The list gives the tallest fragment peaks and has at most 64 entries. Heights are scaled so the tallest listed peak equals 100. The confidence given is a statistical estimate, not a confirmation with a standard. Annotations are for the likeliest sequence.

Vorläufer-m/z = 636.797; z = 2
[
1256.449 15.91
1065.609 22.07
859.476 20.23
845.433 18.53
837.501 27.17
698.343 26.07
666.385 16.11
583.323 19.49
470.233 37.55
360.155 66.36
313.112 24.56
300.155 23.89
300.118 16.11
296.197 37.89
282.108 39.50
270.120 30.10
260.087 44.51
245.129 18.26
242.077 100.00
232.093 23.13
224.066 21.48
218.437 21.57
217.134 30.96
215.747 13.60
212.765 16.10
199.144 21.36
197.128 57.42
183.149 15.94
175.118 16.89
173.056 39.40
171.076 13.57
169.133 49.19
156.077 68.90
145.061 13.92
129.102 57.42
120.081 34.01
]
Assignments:
y1 +H	156.08
y2 +N	270.12
y4 +SL	470.23
y5 +I	583.32
y6 +D	698.34
b2 +DG	173.06
b3 +S	260.09
b3-H2O	242.08
b4-H2O	313.11
a2	145.06
a3	232.09
int. PF-CO	217.13
int. PF	245.13
int. PFD	360.16
Imm-F	120.08
Call: DGSAPFDISLNH
Match probability: 99%
PTMs: none | Intensity explained: 52% | Measured neutral mass: 1271.579 Da

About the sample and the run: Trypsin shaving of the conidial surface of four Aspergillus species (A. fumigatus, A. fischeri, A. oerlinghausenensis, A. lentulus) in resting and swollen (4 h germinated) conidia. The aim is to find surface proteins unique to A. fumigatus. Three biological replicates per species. Recorded for this sample: material: conidial surface peptides (trypsin shaving); medium: potato dextrose agar. Digest: trypsin. The data come from Q Exactive HF.